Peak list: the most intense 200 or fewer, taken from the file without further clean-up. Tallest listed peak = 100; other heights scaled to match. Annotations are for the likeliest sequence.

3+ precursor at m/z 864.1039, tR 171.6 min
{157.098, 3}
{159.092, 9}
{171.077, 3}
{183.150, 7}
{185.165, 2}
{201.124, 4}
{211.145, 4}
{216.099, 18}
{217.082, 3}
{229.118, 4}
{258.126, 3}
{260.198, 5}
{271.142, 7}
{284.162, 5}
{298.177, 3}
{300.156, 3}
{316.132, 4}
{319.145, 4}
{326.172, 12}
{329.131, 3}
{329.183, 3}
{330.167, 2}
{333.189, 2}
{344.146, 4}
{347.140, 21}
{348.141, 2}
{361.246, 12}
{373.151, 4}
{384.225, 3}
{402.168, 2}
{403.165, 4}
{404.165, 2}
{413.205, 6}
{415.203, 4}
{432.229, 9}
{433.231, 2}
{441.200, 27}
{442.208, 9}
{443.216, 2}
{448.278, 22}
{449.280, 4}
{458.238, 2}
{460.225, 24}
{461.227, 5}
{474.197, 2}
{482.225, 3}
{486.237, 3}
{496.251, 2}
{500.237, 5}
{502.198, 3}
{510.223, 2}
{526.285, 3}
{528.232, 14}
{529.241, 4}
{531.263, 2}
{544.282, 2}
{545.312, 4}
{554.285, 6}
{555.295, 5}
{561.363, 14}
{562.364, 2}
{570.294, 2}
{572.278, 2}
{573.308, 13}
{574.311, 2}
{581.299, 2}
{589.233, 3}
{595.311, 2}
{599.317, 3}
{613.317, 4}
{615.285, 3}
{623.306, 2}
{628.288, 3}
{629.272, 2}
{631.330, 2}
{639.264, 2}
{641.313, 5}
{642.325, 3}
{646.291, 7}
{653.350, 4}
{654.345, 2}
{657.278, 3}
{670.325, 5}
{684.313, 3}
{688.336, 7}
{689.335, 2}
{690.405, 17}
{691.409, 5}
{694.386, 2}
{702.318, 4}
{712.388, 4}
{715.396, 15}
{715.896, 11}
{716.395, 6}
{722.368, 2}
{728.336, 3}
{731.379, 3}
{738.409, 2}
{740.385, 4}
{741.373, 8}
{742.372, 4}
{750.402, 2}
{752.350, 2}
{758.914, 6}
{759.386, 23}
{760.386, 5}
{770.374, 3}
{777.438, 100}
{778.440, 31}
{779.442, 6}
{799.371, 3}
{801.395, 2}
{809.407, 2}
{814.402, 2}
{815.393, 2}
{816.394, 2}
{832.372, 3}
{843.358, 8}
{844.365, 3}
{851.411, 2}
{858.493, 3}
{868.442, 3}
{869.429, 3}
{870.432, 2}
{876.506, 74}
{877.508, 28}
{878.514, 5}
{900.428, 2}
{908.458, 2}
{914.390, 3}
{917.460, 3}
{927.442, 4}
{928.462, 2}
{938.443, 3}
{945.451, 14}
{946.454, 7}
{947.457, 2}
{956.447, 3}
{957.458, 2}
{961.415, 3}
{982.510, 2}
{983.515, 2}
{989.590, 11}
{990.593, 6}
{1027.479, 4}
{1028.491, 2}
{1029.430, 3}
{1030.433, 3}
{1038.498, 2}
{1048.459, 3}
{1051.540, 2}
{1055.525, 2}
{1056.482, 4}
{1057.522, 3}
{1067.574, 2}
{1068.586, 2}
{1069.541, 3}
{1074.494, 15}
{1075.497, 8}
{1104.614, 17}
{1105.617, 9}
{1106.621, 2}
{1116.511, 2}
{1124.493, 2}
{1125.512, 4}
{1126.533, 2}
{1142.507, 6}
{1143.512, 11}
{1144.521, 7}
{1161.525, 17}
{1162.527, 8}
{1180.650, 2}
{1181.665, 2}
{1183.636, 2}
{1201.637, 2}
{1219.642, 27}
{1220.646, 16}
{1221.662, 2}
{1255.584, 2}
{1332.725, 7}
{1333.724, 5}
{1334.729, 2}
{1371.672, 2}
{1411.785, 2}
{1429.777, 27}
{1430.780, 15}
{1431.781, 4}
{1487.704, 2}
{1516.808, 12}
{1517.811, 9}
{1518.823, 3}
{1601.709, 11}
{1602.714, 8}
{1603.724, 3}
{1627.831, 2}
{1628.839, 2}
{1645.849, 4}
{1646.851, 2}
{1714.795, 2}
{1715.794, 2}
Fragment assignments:
y2 +IK 260.198
y3 +T 361.246
y4 +S 448.278
y5 +L 561.363
y6 +E 690.405
y7 +S 777.438
y8 +V 876.506
y9 +L 989.590
y10 +D 1104.614
y11 +D 1219.642
y12 +L 1332.725
y13 +P 1429.777
y13^2 715.396
y14 +S 1516.808
y14^2 758.914
y15 +E 1645.849
b3 +SGA 216.099
b4 +M 347.140
b5 +I 460.225
b6 +L 573.308
b7 +D 688.336
b9 +AW 945.451
b10 +E 1074.494
b11 +S 1161.525
b13 +PL 1371.672
b15 +DD 1601.709
b16 +L 1714.795
y8-H2O 858.493
y11-H2O 1201.637
y13-H2O 1411.785
y14-NH3^2 750.402
y15-H2O 1627.831
b4-H2O 329.131
b6-H2O 555.295
b7-H2O 670.325
b9-H2O 927.442
b10-H2O 1056.482
b11-H2O 1143.512
a4 319.145
a5 432.229
a6 545.312
a9 917.460
int(PL-CO) 183.150
int(LS) 201.124
int(PL) 211.145
int(ES) 217.082
int(LD) 229.118
int(AW) 258.126
int(SPL) 298.177
int(LDA) 300.156
int(WE) 316.132
int(PLD) 326.172
int(SEL) 330.167
int(LDD) 344.146
int(DAW) 373.151
int(WES) 403.165
int(SPLD) 413.205
int(PLDD) 441.200
int(DDLV) 443.216
int(AWES) 474.197
int(LDAW) 486.237
int(DAWE) 502.198
int(PLDDL) 554.285
int(PLDDLV) 653.350
Imm-W 159.092
b4+i 348.141
int(WES)+i 404.165
a5+i 433.231
int(PLDD)+i 442.208
y4+i 449.280
b5+i 461.227
y5+i 562.364
b6+i 574.311
int(PLDDLV)+i 654.345
b7+i 689.335
y6+i 691.409
y13^2+i 715.896
y13^2+2i 716.395
y7+i 778.440
y7+2i 779.442
y8+i 877.508
y8+2i 878.514
b9+i 946.454
b9+2i 947.457
y9+i 990.593
b10+i 1075.497
y10+i 1105.617
y10+2i 1106.621
b11-H2O+i 1144.521
b11+i 1162.527
y11+i 1220.646
y11+2i 1221.662
y12+i 1333.724
y12+2i 1334.729
y13+i 1430.780
y13+2i 1431.781
y14+i 1517.811
y14+2i 1518.823
b15+i 1602.714
b15+2i 1603.724
y15-H2O+i 1628.839
y15+i 1646.851
b16+i 1715.794
Proposed peptides: {"SGAMILDAWESPLDDLVSELSTIK": 0.99}
Modifications: none | Formula: C114H184N26O40S | Precursor error: +0.6 ppm | Share of listed intensity explained: 76% | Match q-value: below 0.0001 | Observed mass: 2589.290 Da

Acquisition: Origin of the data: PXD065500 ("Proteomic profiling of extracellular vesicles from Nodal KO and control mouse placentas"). Source species: Mus musculus. Sample details: material: placental extracellular vesicles; time: embryonic day 10.5; extract: size exclusion chromatography EVs, gel band. The proteins underwent trypsin digestion. These spectra were measured on Orbitrap Fusion.